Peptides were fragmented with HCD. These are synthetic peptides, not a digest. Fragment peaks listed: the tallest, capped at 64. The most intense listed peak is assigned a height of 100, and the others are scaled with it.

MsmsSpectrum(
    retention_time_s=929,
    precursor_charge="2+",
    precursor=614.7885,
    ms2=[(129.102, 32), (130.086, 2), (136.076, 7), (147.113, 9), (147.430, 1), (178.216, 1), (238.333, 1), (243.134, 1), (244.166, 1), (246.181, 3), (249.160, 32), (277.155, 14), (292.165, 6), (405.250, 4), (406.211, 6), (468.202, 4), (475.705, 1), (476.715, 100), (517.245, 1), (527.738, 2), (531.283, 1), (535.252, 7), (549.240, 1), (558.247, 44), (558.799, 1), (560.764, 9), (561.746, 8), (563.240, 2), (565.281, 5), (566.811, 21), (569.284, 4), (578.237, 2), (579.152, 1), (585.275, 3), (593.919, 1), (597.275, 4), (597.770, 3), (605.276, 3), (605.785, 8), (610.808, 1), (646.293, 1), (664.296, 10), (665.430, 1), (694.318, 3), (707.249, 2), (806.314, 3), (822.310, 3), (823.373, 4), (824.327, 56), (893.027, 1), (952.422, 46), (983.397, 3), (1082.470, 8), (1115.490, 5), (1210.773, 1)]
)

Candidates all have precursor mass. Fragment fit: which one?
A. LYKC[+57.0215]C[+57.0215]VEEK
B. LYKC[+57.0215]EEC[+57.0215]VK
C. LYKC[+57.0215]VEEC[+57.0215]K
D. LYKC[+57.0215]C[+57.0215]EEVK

Best fit: B
Matches (b and y ions) = 11 for A, 17 for B, 11 for C and 13 for D.

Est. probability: 99%
Explained peaks: 129.102 (y1-H2O), 130.086 (y1-NH3), 136.076 (Y immonium), 147.113 (y1), 246.181 (y2), 249.160 (a2), 277.155 (b2), 292.165 (internal-YK), 405.250 (b3), 406.211 (y3), 468.202 (y7-NH3^2), 476.715 (y7^2), 517.245 (y4-H2O), 535.252 (y4), 549.240 (y8-H2O^2), 558.247 (y8^2), 565.281 (b4), 579.152 (internal-C[+57.0215]EEC[+57.0215]), 605.785 (precursor-H2O^2), 646.293 (y5-H2O), 664.296 (y5), 694.318 (b5), 806.314 (y6-H2O), 823.373 (b6), 824.327 (y6), 952.422 (y7), 983.397 (b7), 1082.470 (b8), 1115.490 (y8)